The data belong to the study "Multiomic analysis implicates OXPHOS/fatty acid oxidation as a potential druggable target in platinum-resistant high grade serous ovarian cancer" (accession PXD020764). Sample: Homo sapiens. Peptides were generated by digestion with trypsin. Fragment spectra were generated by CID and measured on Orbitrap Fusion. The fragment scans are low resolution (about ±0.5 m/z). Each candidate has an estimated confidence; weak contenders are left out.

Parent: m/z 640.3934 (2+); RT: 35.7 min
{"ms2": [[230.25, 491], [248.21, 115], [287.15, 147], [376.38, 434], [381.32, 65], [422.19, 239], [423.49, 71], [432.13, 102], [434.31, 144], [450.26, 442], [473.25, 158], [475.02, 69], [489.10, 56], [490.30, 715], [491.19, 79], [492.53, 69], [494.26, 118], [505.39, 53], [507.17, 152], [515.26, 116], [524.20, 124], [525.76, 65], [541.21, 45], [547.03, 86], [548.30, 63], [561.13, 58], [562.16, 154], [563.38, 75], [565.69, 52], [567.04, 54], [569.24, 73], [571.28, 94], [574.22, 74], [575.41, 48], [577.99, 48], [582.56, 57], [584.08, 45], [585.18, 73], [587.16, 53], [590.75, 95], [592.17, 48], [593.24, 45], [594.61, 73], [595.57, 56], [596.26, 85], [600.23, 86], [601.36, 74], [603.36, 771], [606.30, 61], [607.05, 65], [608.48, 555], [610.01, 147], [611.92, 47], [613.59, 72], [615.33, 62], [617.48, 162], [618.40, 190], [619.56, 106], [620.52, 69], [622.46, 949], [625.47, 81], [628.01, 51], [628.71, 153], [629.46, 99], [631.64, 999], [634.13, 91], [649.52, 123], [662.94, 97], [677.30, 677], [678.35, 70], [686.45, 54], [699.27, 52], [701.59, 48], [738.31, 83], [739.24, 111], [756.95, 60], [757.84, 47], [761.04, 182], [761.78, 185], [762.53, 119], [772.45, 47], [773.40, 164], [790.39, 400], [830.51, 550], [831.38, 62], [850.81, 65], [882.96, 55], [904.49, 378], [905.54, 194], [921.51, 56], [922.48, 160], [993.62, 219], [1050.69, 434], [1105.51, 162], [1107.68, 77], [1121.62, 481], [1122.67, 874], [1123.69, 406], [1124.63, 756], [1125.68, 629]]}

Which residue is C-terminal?
Lysine, symbol K.

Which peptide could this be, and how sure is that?
1) [TMT6plex]-GYGK[Acetyl]INK[TMT6plex] | 99%

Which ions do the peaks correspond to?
[(376.38, "y1"), (490.30, "y2"), (603.36, "y3"), (830.51, "y5"), (993.62, "y6"), (287.15, "b1"), (450.26, "b2"), (507.17, "b3"), (677.30, "b4"), (790.39, "b5"), (904.49, "b6"), (473.25, "y2-NH3"), (432.13, "b2-H2O"), (772.45, "b5-H2O"), (422.19, "a2"), (773.40, "y4 or b5-NH3"), (631.64, "precursor-H2O(2+)"), (491.19, "y2 iso1"), (678.35, "b4 iso1"), (831.38, "y5 iso1"), (905.54, "b6 iso1")]